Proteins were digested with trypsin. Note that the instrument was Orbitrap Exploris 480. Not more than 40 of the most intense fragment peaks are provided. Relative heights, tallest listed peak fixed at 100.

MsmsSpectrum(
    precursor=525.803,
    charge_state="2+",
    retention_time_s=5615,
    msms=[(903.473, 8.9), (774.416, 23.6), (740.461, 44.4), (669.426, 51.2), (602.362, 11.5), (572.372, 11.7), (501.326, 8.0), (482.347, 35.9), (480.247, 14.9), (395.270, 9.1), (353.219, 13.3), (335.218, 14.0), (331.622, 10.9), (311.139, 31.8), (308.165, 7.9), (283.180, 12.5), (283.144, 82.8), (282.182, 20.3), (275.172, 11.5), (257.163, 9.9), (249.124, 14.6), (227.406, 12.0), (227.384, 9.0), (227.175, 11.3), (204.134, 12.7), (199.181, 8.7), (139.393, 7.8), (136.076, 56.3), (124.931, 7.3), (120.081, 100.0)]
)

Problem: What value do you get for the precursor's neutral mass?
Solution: 1049.591 Da, from (m/z − 1.00728) × 2.

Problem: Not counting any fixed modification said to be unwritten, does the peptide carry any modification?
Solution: No, there is none to report.

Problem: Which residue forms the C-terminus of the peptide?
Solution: Lysine, written K.

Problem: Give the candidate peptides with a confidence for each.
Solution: FYAPALLQK, 99%

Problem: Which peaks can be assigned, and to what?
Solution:
275.17,y2
572.37,y5
669.43,y6
335.22,y6²⁺
740.46,y7
311.14,b2
283.14,a2
199.18,int. LL-CO
227.18,int. LL
282.18,int. PAL
353.22,int. APAL
120.08,imm. F
136.08,imm. Y

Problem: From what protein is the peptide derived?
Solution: Aminoacyltransferase FemA (fibB, A0A0H2ZM89), residues 334 to 342.

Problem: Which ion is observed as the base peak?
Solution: The ion observed at m/z 120.081 is imm. F. It represents the immonium ion of phenylalanine.

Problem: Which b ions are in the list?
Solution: b2.

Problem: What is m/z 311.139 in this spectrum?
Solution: m/z 311.139 = b2; the first 2 residues (FY), charge 1+.